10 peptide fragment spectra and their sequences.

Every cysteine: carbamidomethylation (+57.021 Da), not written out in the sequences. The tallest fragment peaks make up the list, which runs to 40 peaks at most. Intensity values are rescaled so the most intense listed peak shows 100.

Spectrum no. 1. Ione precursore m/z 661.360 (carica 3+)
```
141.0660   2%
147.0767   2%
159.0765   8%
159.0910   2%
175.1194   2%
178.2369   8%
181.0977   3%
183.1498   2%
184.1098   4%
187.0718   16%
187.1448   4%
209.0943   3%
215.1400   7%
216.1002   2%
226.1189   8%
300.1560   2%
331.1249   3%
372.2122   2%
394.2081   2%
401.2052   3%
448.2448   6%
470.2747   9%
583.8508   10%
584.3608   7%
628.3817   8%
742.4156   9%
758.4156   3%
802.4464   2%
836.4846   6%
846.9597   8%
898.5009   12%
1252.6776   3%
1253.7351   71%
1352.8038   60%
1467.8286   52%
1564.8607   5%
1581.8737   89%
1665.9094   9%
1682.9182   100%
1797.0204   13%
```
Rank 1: GELTNDVSSLLQVRPPTR [99%]
Neutral mass: 1981.058 Da
Assigned peaks:
ion	m/z
y15	1682.92
y14	1581.87
y11	1253.74
y12	1352.80
y13	1467.83
b2	187.07
y16++	898.50
y10++	583.85
y4	470.27
y15-NH3	1665.91
a2	159.08
internal LT	215.14
y14-NH3	1564.86
internal LT-CO	187.14
b4	401.21
internal TND	331.12
b3	300.16
internal TN	216.10
y1	175.12

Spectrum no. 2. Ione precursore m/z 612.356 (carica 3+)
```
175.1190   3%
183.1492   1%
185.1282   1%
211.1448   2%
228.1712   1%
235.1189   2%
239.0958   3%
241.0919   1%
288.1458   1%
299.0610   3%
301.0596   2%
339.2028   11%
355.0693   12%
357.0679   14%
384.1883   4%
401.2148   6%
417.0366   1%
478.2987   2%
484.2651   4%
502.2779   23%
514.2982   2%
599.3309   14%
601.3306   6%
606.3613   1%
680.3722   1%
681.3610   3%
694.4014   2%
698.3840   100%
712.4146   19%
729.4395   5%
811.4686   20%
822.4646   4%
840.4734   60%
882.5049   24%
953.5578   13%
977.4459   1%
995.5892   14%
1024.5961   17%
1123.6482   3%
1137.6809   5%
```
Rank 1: HPAPVPLQIALPSLPER [99%]
Neutral mass: 1834.046 Da
Assigned peaks:
ion	m/z
y6	698.38
b8	840.47
y8	882.50
b5	502.28
y7	811.47
b7	712.41
b10	1024.60
y9	995.59
b6	599.33
b9	953.56
internal PLQ	339.20
y5	601.33
y3	401.21
b11	1137.68
b8-H2O	822.46
y3-NH3	384.19
b5-H2O	484.27
y10	1123.65
y6-NH3	681.36
y1	175.12
b7-H2O	694.40
y4	514.30
b2	235.12
internal PL	211.14
y6-H2O	680.37
internal PL-CO	183.15
internal IA	185.13
b3-H2O	288.15

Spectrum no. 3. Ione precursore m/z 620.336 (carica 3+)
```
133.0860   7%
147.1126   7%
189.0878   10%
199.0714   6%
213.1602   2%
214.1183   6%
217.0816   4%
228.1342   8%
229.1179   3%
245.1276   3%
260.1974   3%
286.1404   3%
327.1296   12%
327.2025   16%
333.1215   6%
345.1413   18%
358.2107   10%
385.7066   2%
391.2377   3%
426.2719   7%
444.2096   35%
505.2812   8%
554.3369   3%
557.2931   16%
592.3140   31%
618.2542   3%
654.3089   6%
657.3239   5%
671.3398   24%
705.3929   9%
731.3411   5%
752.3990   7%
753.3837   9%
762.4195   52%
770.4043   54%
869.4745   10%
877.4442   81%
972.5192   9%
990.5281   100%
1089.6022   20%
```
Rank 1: DTQVINVVLDGLSNMLK [99%]
Neutral mass: 1857.986 Da
Assigned peaks:
ion	m/z
y9	990.53
y8	877.44
b7	770.40
y7	762.42
b4	444.21
y5	592.31
b6	671.34
y10	1089.60
b3	345.14
b5	557.29
internal VIN	327.20
b3-H2O	327.13
b8	869.47
a2	189.09
b7-NH3	753.38
y6	705.39
y9-H2O	972.52
internal QV	228.13
y4	505.28
b7-H2O	752.40
internal VINV	426.27
y1	147.11
internal NV	214.12
b6-NH3	654.31
internal SNM	333.12
b2-H2O	199.07
b2	217.08
internal LD	229.12
y3	391.24
y2	260.20
internal LDG	286.14
internal VI	213.16

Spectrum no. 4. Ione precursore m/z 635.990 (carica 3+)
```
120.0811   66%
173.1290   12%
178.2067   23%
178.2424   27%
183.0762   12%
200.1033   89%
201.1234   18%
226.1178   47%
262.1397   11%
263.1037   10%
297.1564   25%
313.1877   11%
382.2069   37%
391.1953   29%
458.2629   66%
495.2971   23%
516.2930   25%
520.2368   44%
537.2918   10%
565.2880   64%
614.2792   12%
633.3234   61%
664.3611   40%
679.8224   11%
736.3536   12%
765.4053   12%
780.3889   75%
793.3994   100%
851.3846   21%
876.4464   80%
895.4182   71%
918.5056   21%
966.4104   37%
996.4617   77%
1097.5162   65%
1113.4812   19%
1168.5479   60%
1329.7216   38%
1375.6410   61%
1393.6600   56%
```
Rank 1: AQISIPQATTDFIESER [99%]
Neutral mass: 1904.948 Da
Assigned peaks:
ion	m/z
b2	200.10
y8	996.46
y6	780.39
y7	895.42
imm F	120.08
y9	1097.52
y12-H2O	1375.64
y5	633.32
y10	1168.55
y12	1393.66
internal PQ	226.12
y4	520.24
b4-H2O	382.21
y3	391.20
internal PQA	297.16
b5-H2O	495.30
internal IS	201.12
internal IS-CO	173.13
internal PQATTD	614.28
b2-NH3	183.08
b3	313.19
internal DF	263.10

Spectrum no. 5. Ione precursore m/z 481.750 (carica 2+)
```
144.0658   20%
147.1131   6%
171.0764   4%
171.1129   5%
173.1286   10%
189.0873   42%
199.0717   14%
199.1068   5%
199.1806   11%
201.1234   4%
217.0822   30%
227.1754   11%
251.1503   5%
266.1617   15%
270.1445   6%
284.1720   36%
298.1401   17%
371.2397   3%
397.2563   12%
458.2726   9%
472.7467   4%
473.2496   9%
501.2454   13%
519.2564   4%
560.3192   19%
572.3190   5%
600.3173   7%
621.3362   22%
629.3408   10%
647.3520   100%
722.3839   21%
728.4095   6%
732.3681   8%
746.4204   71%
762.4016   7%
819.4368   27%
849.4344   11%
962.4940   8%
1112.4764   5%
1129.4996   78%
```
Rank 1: DTVSYLHK [99%]
Neutral mass: 961.485 Da
Assigned peaks:
ion	m/z
y5	647.35
y6	746.42
a2	189.09
y2	284.17
b2	217.08
y4	560.32
b3-H2O	298.14
y2-H2O	266.16
b2-H2O	199.07
internal SYLH	501.25
y3	397.26
internal TV-CO	173.13
y5-H2O	629.34
precursor	962.49
y6-H2O	728.41
y1	147.11
internal LH	251.15
internal TV	201.12
precursor-H2O++	472.75

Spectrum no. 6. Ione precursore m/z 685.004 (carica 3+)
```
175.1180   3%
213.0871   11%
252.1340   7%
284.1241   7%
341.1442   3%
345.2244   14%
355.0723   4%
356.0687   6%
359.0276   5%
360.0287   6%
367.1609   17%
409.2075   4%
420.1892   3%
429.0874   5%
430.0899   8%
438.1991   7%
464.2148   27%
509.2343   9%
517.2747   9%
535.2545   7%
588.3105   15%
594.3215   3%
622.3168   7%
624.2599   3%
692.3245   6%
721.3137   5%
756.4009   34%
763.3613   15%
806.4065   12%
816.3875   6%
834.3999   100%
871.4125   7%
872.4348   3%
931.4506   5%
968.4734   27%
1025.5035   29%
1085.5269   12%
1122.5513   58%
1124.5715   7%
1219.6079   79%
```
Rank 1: LPDPGPDAAPPGPDAPAGDAVR [99%]
Neutral mass: 2051.990 Da
Assigned peaks:
ion	m/z
b9	834.40
y13	1219.61
y12	1122.55
y8	756.40
y11	1025.50
internal PDPGP	464.21
y10	968.47
internal PDPG	367.16
b8	763.36
y6	588.31
y3	345.22
b12	1085.53
a9	806.41
internal PD	213.09
y5	517.27
internal PGPDAA	509.23
internal PGP	252.13
internal PDA	284.12
internal PGPDA	438.20
internal PPGPDA	535.25
b7	692.32
b9-H2O	816.39
b10	931.45
internal GPDA	341.14
y1	175.12

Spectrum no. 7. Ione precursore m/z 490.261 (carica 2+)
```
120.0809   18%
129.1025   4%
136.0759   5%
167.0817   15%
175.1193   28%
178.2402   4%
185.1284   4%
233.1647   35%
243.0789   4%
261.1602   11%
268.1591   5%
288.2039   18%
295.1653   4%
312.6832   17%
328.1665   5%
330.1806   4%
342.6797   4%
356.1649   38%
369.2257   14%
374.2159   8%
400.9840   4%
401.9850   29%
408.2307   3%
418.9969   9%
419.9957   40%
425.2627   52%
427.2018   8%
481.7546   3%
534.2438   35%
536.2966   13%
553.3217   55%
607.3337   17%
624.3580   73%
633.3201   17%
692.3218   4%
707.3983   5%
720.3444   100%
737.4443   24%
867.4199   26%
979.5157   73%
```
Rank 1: (-17.03)-QMLAQHIR [99%]
Neutral mass: 978.507 Da
Assigned peaks:
ion	m/z
precursor	979.52
y5	624.36
y4	553.32
y3	425.26
b3	356.16
y1	175.12
y6	737.44
y2	288.20
y5++	312.68
y5-NH3	607.33
y6++	369.23
y4-NH3	536.30
b4	427.20
a3	328.17
b6	692.32
b2	243.08
internal LA	185.13

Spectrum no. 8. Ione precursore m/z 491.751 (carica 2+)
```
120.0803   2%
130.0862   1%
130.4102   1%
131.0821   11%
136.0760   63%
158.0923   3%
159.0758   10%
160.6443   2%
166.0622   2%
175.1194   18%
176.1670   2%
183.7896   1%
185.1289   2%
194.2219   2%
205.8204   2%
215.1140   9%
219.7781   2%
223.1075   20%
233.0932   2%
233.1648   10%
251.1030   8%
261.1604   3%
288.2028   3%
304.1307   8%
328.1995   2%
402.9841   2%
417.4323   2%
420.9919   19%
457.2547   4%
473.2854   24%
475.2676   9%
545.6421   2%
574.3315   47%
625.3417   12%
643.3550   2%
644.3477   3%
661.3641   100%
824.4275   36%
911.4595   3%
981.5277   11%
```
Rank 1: ASYSTGQLR [99%]
Neutral mass: 981.487 Da
Assigned peaks:
ion	m/z
y6	661.36
imm Y	136.08
y5	574.33
y7	824.43
y4	473.29
internal SY-CO	223.11
y1	175.12
a2	131.08
b2	159.08
b3-H2O	304.13
internal SY	251.10
y8	911.46
y1-NH3	158.09
y2	288.20
y6-H2O	643.36
internal SY-H2O	233.09

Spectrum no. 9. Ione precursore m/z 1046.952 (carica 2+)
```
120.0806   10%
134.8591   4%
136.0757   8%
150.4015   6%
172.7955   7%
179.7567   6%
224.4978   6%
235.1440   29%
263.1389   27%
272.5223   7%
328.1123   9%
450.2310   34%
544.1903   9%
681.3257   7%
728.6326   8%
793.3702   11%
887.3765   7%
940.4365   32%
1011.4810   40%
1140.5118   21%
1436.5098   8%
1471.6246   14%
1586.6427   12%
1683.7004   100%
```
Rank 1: VYFPDDTDEAFEVDSSTR [99%]
Neutral mass: 2091.889 Da
Assigned peaks:
ion	m/z
y15	1683.70
y9	1011.48
y4	450.23
y8	940.44
a2	235.14
b2	263.14
y10	1140.51
y13	1471.62
y14	1586.64
y7	793.37
imm F	120.08
internal PDDTD	544.19
internal PDD	328.11
imm Y	136.08

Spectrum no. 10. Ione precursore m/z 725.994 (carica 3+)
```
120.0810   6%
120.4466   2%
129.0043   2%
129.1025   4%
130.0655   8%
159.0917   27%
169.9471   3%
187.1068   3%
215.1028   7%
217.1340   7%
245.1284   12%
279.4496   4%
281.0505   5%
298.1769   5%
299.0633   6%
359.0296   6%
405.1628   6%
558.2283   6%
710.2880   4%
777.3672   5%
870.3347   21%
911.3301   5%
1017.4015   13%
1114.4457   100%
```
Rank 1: VDLTYGQWVPFCFDEDGK [90%]
Neutral mass: 2174.960 Da
Assigned peaks:
ion	m/z
y9	1114.45
imm W	159.09
y7	870.33
y8	1017.40
internal PF	245.13
internal PF-CO	217.13
b2	215.10
imm F	120.08
b7	777.37
y6	710.29
y1-H2O	129.10
a2	187.11

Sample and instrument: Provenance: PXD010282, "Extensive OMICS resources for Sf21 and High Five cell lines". The study's record names Spodoptera frugiperda and Trichoplusia ni. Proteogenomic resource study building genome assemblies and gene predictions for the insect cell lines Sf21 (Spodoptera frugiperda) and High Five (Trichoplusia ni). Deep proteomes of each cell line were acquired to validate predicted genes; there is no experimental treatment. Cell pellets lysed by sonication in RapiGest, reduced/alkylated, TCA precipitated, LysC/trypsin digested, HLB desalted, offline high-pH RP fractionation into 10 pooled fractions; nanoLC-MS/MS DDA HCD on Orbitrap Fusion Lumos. Enzymatic digestion was performed using trypsin. Fragment peaks have been charge-reduced to 1+ wherever their charge could be determined.